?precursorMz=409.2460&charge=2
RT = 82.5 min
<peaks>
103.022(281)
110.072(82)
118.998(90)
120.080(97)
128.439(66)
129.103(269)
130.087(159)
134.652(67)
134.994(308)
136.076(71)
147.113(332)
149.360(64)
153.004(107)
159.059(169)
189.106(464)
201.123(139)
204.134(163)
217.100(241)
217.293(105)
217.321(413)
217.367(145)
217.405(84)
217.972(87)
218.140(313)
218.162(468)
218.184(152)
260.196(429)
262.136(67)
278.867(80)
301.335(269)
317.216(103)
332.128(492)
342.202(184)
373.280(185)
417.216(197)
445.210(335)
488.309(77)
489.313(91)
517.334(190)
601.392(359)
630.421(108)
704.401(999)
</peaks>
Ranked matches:
  ICLDILK - 75%
  LCLDLLK - 20%
Mass alone cannot separate the I and L versions.
Neutral mass: 816.477 Da
Fragment annotation, assuming the first: y6 (704.401), int CLD (332.128), a2 (189.106), y2 (260.196), y5 (601.392), b4 (445.210), y1 (147.113), y1-H2O (129.103), b2 (217.100), a4 (417.216), y3 (373.280), int LDI (342.202), y1-NH3 (130.087), y4 (488.309)

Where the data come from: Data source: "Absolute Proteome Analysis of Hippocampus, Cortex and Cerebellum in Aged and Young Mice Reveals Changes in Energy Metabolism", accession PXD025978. The sample analysed here came from Mus musculus. Sample details: strain: C57BL/10J; extract: SDS lysate, MED FASP LysC and trypsin digest. The enzyme used for digestion was trypsin. These are HCD spectra acquired on Q Exactive HF.